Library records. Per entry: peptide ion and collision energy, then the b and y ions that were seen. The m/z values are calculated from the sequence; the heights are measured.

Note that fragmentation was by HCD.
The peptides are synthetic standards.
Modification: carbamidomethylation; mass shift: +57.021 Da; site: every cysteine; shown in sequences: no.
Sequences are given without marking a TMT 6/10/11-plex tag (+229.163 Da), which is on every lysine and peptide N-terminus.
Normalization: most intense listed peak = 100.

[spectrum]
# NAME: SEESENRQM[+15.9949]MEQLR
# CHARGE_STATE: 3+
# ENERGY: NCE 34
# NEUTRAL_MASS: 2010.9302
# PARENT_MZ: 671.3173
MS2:
[175.119]=100 (y_1+)
[416.262]=50 (y_3+)
[531.257]=50 (b_7++)
[575.287]=50 (b_3+)
[611.295]=100 (y_9++)
[662.319]=25 (b_4+)
[676.345]=25 (y_5+)
[791.362]=75 (b_5+)
[798.845]=50 (b_11++)
[862.875]=50 (b_12++)

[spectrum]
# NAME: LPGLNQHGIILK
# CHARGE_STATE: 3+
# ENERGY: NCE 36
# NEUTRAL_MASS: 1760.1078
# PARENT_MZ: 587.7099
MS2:
[343.254]=50 (b_1+)
[376.276]=56 (y_1+)
[440.307]=1 (b_2+)
[455.308]=27 (y_6++)
[489.360]=70 (y_2+)
[495.290]=34 (b_7++)
[497.328]=26 (b_3+)
[523.801]=100 (b_8++)
[576.359]=6 (y_8++)
[580.343]=29 (b_9++)
[602.444]=76 (y_3+)
[610.413]=27 (b_4+)
[636.885]=8 (b_10++)
[693.427]=2 (b_11++)
[709.938]=15 (y_11++)
[715.528]=23 (y_4+)
[724.456]=26 (b_5+)
[772.549]=64 (y_5+)
[852.514]=39 (b_6+)
[909.608]=8 (y_6+)

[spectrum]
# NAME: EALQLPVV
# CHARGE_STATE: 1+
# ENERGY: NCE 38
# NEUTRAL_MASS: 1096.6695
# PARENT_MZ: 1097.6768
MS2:
[217.155]=1 (y_2+)
[314.207]=5 (y_3+)
[359.213]=29 (b_1+)
[430.250]=53 (b_2+)
[543.334]=64 (b_3+)
[671.393]=100 (b_4+)
[784.477]=16 (b_5+)

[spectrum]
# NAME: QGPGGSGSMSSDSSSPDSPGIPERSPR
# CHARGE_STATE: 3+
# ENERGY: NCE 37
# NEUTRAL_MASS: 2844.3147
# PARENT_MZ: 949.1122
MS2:
[175.119]=7 (y_1+)
[258.156]=11 (y_4++)
[272.172]=7 (y_2+)
[358.229]=21 (b_1+)
[359.204]=8 (y_3+)
[371.204]=9 (y_6++)
[415.250]=10 (b_2+)
[427.746]=2 (y_7++)
[456.257]=2 (y_8++)
[504.783]=16 (y_9++)
[515.305]=5 (y_4+)
[548.299]=100 (y_10++)
[569.324]=4 (b_4+)
[626.346]=5 (b_5+)
[654.339]=9 (y_12++)
[697.855]=4 (y_13++)
[713.378]=6 (b_6+)
[741.400]=10 (y_6+)
[770.399]=7 (b_7+)
[784.887]=37 (y_15++)
[842.400]=2 (y_16++)
[857.431]=13 (b_8+)
[911.506]=2 (y_8+)
[929.432]=2 (y_18++)
[988.472]=8 (b_9+)
[994.953]=2 (y_19++)
[1008.559]=5 (y_9+)
[1066.979]=2 (y_21++)
[1075.504]=5 (b_10+)
[1095.591]=17 (y_10+)
[1110.495]=1 (y_22++)
[1139.006]=1 (y_23++)
[1162.536]=2 (b_11+)
[1167.517]=2 (y_24++)
[1210.617]=1 (y_11+)
[1216.043]=5 (y_25++)
[1244.554]=12 (y_26++)
[1277.563]=17 (b_12+)
[1307.670]=3 (y_12+)
[1336.109]=5 (b_26++)
[1364.595]=1 (b_13+)
[1451.627]=2 (b_14+)
[1538.659]=5 (b_15+)
[1568.766]=3 (y_15+)
[1750.739]=7 (b_17+)